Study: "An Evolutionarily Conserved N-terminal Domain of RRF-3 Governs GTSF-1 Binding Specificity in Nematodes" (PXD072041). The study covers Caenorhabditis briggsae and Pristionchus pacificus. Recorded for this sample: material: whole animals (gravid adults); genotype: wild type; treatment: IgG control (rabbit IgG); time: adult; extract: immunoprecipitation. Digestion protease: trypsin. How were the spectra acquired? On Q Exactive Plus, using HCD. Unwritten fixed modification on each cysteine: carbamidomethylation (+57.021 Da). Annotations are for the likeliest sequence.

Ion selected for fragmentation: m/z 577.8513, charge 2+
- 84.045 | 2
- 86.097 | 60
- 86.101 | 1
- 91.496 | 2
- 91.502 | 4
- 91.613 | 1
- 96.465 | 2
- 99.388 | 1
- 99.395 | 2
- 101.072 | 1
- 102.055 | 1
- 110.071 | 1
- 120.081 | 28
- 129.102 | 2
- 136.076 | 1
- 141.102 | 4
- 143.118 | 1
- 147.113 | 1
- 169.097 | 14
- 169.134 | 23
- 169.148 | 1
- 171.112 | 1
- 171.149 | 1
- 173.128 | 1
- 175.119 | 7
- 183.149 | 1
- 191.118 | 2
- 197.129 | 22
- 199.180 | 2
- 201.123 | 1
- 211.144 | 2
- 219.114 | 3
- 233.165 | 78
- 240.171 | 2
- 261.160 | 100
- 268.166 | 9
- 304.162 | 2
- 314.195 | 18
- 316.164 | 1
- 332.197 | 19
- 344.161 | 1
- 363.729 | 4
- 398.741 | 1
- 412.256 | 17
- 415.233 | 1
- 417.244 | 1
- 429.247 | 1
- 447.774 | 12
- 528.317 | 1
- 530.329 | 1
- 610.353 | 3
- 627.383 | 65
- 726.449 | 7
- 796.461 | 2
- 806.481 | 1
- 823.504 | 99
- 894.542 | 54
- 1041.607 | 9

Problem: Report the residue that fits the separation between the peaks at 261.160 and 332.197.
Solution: That is a gap of 71.037, so it matches alanine (A) (residue mass 71.037).

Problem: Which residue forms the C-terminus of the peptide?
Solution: Arginine, R.

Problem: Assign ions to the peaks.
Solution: 175.119 [y1 +R] | 304.162 [y2 +E] | 417.244 [y3 +I] | 530.329 [y4 +L] | 627.383 [y5 +P] | 314.195 [y5++] | 726.449 [y6 +V] | 363.729 [y6++] | 823.504 [y7 +P] | 412.256 [y7++] | 894.542 [y8 +A] | 447.774 [y8++] | 1041.607 [y9 +F] | 261.160 [b2 +IF] | 332.197 [b3 +A] | 429.247 [b4 +P] | 528.317 [b5 +V] | 610.353 [y5-NH3] | 806.481 [y7-NH3] | 233.165 [a2] | 141.102 [internal-AP-CO] | 169.097 [internal-AP] | 169.134 [internal-PV-CO] | 183.149 [internal-PL-CO] | 191.118 [internal-FA-CO] | 197.129 [internal-PV] | 211.144 [internal-PL] | 219.114 [internal-FA] | 268.166 [internal-APV] | 316.164 [internal-FAP] | 415.233 [internal-FAPV] | 84.045 [immonium E-H2O] | 86.097 [immonium L/I] | 102.055 [immonium E] | 120.081 [immonium F]

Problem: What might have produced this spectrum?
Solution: IFAPVPLIER
Confidence in the match: 99%

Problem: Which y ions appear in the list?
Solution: y1, y2, y3, y4, y5, y6, y7, y8 and y9.

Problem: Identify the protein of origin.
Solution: Cytochrome P450 (WBGene00113077, A0A2A6B2H4, Pristionchus pacificus), residues 382 to 391.